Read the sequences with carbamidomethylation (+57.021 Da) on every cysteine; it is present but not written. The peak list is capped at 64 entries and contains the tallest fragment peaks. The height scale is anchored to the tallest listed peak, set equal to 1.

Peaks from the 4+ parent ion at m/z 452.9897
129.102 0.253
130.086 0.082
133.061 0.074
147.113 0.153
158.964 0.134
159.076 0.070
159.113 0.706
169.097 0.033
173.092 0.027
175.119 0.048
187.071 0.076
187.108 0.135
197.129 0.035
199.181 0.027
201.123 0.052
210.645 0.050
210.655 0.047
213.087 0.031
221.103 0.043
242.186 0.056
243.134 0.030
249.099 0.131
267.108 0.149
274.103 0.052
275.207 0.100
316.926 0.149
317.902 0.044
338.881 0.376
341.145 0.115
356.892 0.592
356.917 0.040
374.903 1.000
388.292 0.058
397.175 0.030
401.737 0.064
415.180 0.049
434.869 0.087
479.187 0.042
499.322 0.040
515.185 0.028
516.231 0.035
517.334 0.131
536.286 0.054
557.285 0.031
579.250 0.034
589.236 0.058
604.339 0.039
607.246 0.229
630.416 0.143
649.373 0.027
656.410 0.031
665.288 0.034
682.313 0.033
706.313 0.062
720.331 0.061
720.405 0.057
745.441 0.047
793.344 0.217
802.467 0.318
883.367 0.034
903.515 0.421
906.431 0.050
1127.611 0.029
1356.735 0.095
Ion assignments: 147.113 is y_1 +K; 275.207 is y_2 +K; 388.292 is y_3 +I; 517.334 is y_4 +E; 630.416 is y_5 +I; 745.441 is y_6 +D; 802.467 is y_7 +G; 401.737 is y_7^2+; 903.515 is y_8 +T; 1356.735 is y_12; 187.108 is b_2 +SV; 665.288 is b_6; 793.344 is b_7 +Q; 397.175 is b_7^2+; 906.431 is b_8 +I; 129.102 is y_1-18; 130.086 is y_1-17; 499.322 is y_4-18; 169.097 is b_2-18; 159.113 is a_2; 274.103 is int(TGD); 341.145 is int(PDQ); 415.180 is int(GDIE); 479.187 is int(EHPD)
Candidate peptides: {"SVEHPDQITGDIEIKK": "confident"}
Modifications: none; Molecular formula: C78H129N21O28; Calculated monoisotopic mass: 1807.9316 Da; Protein match: EfeO-type cupredoxin-like domain-containing protein (NCAV_0306, A0A2K5APE4); Species: Candidatus Nitrosocaldus

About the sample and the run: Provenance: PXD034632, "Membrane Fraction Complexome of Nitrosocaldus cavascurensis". The analysed material came from Candidatus Nitrosocaldus cavascurensis. The sample: material: cell membrane fraction; medium: freshwater medium with 1 mM ammonium chloride and 1 mM pyruvate; setting: bioreactor batch culture at 68 °C, pH 7.0; extract: n-dodecyl-beta-D-maltoside solubilized membrane proteins, blue-native PAGE gel bands. Enzyme: trypsin. Mass spectrometer used: Q Exactive HF. Charge deconvolution was applied to those fragments whose charge was readable.